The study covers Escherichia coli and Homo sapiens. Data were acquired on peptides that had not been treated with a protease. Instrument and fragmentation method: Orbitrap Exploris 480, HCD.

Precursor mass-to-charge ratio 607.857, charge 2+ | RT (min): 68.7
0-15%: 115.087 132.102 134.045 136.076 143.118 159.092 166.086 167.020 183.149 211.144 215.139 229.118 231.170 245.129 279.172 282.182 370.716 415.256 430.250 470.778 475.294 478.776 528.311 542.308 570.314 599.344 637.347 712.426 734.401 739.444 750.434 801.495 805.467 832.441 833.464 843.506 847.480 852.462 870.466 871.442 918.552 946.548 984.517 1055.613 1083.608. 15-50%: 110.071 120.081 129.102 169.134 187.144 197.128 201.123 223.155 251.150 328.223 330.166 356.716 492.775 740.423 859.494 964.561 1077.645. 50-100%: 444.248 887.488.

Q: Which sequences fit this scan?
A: HLYRGIFPVL
How sure: 99%
Other possibilities: none

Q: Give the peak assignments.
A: 887.49 -> b7; 444.25 -> b7++; 492.78 -> b8++; 110.07 -> immonium H; 964.56 -> y8; 859.49 -> a7; 169.13 -> PV-CO internal; 197.13 -> PV internal; 120.08 -> immonium F; 223.16 -> a2; 1077.65 -> y9; 251.15 -> b2; 740.42 -> b6; 328.22 -> y3; 136.08 -> immonium Y; 712.43 -> a6; 542.31 -> b9++; 370.72 -> b6++; 1083.61 -> b9; 132.10 -> y1; 1055.61 -> a9; 231.17 -> y2; 870.47 -> b7-NH3; 475.29 -> y4; 245.13 -> FP internal; 570.31 -> b4; 599.34 -> precursor-NH3++; 801.50 -> y7

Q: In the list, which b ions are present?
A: b2, b4, b6, b7, b8 and b9.

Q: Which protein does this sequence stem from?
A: Pyruvate kinase PKM (PKM, P14618, Homo sapiens), residues 464 to 473.